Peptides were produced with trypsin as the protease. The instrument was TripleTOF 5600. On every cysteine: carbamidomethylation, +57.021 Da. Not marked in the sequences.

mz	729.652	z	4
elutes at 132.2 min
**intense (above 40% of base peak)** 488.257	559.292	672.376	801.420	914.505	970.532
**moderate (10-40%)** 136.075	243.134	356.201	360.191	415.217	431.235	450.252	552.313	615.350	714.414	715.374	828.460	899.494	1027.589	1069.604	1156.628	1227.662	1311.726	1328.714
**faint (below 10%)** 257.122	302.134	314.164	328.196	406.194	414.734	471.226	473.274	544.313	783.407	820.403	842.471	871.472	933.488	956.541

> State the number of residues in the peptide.
Residues: 29.

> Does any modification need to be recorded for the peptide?
No modification to report.

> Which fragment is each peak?
y5 488.257 | y6 559.292 | y8 801.420 | y7 672.376 | y9 914.505 | b11 970.532 | b8 715.374 | b12 1069.604 | y10 1027.589 | y13 1328.714 | b10 899.494 | y11 1156.628 | b9 828.460 | y12 1227.662 | internal-LE 243.134 | Imm-Y 136.075 | internal-PVY 360.191 | b7 552.313 | b14 1311.726 | internal-PVYLAA 615.350 | y4 431.235 | internal-LTAE 415.217 | internal-NAA 257.122 | internal-PVYLA 544.313 | y5-NH3 471.226 | internal-LEY 406.194 | internal-PVYL 473.274 | internal-TAE 302.134 | y8-H2O 783.407

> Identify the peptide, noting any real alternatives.
* VGAGAPVYLAAVLEYLTAEILELAGNAAR (0.99)

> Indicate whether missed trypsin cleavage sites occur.
No site was missed.

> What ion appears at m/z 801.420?
The signal at m/z 801.420 is annotated y8: the last 8 residues (ELAGNAAR), charge 1+.

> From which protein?
Histone H2B (A0A8C1JR73), residues 157 to 185; the same sequence is also encoded elsewhere (other genes: 64).

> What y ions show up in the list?
y4, y5, y6, y7, y8, y9, y10, y11, y12 and y13.